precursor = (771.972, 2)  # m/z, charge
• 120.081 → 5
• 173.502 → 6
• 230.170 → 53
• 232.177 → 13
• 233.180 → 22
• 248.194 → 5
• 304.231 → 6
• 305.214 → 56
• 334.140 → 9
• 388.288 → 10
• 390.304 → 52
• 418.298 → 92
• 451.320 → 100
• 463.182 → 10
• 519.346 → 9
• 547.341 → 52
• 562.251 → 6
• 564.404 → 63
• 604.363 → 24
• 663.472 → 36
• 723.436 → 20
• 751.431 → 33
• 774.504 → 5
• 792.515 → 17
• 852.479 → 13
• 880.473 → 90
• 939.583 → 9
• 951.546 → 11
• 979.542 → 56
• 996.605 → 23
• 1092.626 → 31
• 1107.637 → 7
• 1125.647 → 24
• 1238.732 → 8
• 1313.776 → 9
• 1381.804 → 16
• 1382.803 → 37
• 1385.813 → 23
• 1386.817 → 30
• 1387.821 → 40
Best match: [+304.2071]-IEGFEVLK[+304.2071] (99%)
Molecular formula: C60[13C]14H121N11[15N]4O19; Matched intensity: 75%; Bond coverage: 7 of 7; Measured neutral mass: 1541.929 Da
Fragment assignments: [(120.081, "F immonium"), (305.214, "cleaved tag"), (334.140, "internal EGF"), (390.304, "a1"), (418.298, "b1"), (451.320, "y1"), (463.182, "internal EGFE"), (519.346, "a2"), (547.341, "b2"), (564.404, "y2"), (604.363, "b3"), (663.472, "y3"), (723.436, "a4"), (751.431, "b4"), (774.504, "y4-H2O"), (792.515, "y4"), (852.479, "a5"), (880.473, "b5"), (939.583, "y5"), (951.546, "a6"), (979.542, "b6"), (996.605, "y6"), (1092.626, "b7"), (1107.637, "y7-H2O"), (1125.647, "y7")]

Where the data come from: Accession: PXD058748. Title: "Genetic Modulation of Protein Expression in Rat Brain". The sample derives from Rattus norvegicus. Experimental condition: material: whole brain. Digestion: trypsin. Instrument: Orbitrap Fusion, HCD.